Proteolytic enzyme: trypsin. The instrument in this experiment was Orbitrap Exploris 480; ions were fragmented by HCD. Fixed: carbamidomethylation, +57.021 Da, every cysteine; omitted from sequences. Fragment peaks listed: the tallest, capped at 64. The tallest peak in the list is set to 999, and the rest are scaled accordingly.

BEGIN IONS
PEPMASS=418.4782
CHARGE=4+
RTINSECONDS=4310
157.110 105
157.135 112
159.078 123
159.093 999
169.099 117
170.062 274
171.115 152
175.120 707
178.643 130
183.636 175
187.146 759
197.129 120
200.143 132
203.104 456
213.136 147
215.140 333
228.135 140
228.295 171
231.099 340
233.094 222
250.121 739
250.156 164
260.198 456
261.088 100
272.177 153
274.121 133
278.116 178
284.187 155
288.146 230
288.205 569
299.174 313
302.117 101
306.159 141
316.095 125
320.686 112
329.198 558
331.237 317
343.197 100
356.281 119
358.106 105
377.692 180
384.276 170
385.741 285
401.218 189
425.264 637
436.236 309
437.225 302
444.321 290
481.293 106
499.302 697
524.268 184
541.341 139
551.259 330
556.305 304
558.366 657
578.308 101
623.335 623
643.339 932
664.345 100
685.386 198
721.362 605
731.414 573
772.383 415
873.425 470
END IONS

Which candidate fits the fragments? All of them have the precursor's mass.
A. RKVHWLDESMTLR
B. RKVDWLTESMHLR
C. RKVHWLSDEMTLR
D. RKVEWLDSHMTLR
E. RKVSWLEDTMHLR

B, namely RKVDWLTESMHLR.

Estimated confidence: 0.99
Ion assignments: 157.110 y1-H2O, 159.093 W immonium, 175.120 y1, 183.636 b3-H2O 2+, 213.136 y3 2+, 250.156 b4 2+, 288.205 y2, 343.197 b5 2+, 356.281 a3, 377.692 y6-H2O 2+, 384.276 b3, 401.218 internal-WLT, 425.264 y3, 437.225 y7 2+, 481.293 b4-H2O, 499.302 b4, 556.305 y4, 643.339 y5, 685.386 b5, 772.383 y6, 873.425 y7